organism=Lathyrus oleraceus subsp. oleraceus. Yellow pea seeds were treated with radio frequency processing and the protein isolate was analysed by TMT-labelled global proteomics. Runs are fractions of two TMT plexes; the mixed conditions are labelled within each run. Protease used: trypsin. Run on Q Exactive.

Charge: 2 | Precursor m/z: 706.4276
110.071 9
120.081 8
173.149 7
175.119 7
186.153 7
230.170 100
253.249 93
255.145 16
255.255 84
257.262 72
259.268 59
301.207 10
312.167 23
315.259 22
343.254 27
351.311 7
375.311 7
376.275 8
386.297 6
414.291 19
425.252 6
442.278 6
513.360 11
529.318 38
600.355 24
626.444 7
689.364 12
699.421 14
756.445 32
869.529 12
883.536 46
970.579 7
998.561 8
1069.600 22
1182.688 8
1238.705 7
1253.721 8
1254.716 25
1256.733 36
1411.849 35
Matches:
- (tmt)-LADAVGLTLGPR: almost certain, 99%
Modified residues: a TMT 6/10/11-plex tag on the N-terminus
Molecular formula: C60[13C]4H111N16[15N]O18
Theoretical neutral mass: 1410.8398 Da
Precursor error: +0.6 ppm
Bonds covered: 9 of 11
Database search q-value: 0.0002
What each peak is: 175.12 = y1, 230.17 = whole tag, 255.15 = y2-NH3, 312.17 = y3-NH3, 315.26 = a1, 343.25 = b1, 386.30 = a2, 414.29 = b2, 425.25 = y4-NH3, 442.28 = y4, 529.32 = b3, 600.36 = b4, 699.42 = b5, 756.45 = b6, 869.53 = b7, 883.54 = y9, 970.58 = b8, 998.56 = y10, 1069.60 = y11, 1411.85 = precursor